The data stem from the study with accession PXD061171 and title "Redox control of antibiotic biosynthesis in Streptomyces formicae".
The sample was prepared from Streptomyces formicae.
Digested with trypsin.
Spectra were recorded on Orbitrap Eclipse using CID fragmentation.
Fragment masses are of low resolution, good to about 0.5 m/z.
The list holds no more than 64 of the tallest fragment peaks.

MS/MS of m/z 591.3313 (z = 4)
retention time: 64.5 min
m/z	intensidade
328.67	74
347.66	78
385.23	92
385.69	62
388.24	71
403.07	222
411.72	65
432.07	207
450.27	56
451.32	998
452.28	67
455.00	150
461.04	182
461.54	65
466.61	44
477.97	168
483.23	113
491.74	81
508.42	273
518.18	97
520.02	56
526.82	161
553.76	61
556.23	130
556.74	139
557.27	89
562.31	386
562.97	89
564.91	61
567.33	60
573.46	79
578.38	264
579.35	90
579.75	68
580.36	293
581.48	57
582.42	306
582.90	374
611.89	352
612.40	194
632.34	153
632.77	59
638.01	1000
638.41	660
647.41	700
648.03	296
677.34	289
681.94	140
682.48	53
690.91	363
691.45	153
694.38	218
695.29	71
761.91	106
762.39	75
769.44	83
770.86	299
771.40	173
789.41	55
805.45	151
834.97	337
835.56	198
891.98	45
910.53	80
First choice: [TMTpro]-ITHLPTGVVASC[Carbamidomethyl]QNEK[TMTpro]
Confidence: 99%
Mods: a TMTpro tag on the N-terminus, carbamidomethylation on C12 and a TMTpro tag on K16 | Chemical formula: C90[13C]14H174N24[15N]4O31S | Monoisotopic mass: 2361.2972 Da | Precursor mass error: -0.5 ppm | Intensity explained: 48% | Bond coverage: 10 of 15 | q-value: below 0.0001 | Protein match: Peptide chain release factor 1 (prfA, A0A291QG51) | Residues: 248-263 | Organism: Streptomyces formicae | Observed mass: 2361.296 Da
Assignments: 328.67 is b3^2+, 347.66 is y3^2+, 385.23 is b4^2+, 411.72 is y4^2+, 451.32 is y1, 452.28 is y1 isotope, 562.31 is b8^2+, 580.36 is y2, 581.48 is y2 isotope, 611.89 is b9^2+, 638.41 is b3-18 or b10-18^2+, 647.41 is b10^2+, 677.34 is y3-17, 681.94 is b11-18^2+, 690.91 is b11^2+, 694.38 is y3, 695.29 is y3 isotope, 769.44 is b4, 770.86 is b12^2+, 805.45 is y4-17, 834.97 is b13^2+, 891.98 is b14^2+